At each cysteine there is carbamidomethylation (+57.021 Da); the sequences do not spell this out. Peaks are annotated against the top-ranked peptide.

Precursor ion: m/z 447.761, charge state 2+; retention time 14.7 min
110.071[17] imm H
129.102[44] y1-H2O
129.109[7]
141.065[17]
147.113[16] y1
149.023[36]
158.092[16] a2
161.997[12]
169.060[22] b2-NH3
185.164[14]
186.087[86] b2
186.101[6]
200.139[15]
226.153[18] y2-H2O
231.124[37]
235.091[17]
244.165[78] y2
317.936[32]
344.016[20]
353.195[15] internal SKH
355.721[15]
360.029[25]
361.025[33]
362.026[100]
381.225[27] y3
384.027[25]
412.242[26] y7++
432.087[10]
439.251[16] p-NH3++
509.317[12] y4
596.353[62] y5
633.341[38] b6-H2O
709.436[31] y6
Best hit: ANLSKHPK
Match confidence: near certain
Lower-ranked matches: none found
Modified residues: none
Monoisotopic mass: 893.5083 Da
Measured neutral mass: 893.507 Da
Cleavage: one end was not made by the enzyme
Stretches of unproven order: none

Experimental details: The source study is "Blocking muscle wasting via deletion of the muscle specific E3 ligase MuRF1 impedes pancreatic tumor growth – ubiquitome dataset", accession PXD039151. The sample material stems from Mus musculus. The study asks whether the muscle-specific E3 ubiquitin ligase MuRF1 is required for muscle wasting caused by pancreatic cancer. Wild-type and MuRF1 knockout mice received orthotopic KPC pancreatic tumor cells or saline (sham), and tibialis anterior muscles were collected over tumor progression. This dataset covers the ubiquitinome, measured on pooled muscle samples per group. Sample details: material: tibialis anterior muscle (pooled); extract: diGly (K-ε-GG) ubiquitin remnant peptide enrichment. Peptides were generated by digestion with trypsin. Note that the data were acquired on Orbitrap Fusion Lumos with HCD fragmentation.